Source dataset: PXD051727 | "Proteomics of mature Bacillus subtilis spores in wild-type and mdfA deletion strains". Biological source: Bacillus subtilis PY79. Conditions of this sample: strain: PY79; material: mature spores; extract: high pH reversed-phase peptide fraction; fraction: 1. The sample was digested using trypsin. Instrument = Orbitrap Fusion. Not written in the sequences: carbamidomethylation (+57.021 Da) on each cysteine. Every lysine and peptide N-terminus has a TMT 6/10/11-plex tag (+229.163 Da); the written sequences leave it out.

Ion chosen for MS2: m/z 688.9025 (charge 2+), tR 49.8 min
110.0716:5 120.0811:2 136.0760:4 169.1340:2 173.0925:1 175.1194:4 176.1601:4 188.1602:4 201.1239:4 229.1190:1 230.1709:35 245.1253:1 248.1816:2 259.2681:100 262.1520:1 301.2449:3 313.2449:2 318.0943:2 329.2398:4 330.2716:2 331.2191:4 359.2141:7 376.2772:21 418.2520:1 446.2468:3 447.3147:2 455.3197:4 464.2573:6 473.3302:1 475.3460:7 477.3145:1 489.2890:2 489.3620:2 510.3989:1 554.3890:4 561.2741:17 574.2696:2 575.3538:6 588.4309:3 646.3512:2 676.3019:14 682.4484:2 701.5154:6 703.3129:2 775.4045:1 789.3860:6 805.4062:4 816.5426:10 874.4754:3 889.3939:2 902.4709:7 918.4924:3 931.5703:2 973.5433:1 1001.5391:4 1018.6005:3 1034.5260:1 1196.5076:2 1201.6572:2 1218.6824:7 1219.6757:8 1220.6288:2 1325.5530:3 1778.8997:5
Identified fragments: 376.28 y1 +K, 475.35 y2 +V, 588.43 y3 +L, 701.52 y4 +L, 816.54 y5 +D, 931.57 y6 +D, 1018.60 y7 +S, 359.21 b1 +E, 446.25 b2 +S, 561.27 b3 +D, 676.30 b4 +D, 789.39 b5 +L, 902.47 b6 +L, 1001.54 b7 +V, 331.22 a1, 418.25 a2, 874.48 a6, 973.54 a7, 318.09 int(SDD), 230.17 tag ion
Call: ESDDLLVK
Match probability: 99%
Chemical formula: C55[13C]8H107N11[15N]2O20
Theoretical neutral mass: 1375.7964 Da
Matched intensity: 42%
Protein: Glucose-6-phosphate 1-dehydrogenase (zwf, P54547)
Protein positions: 474-481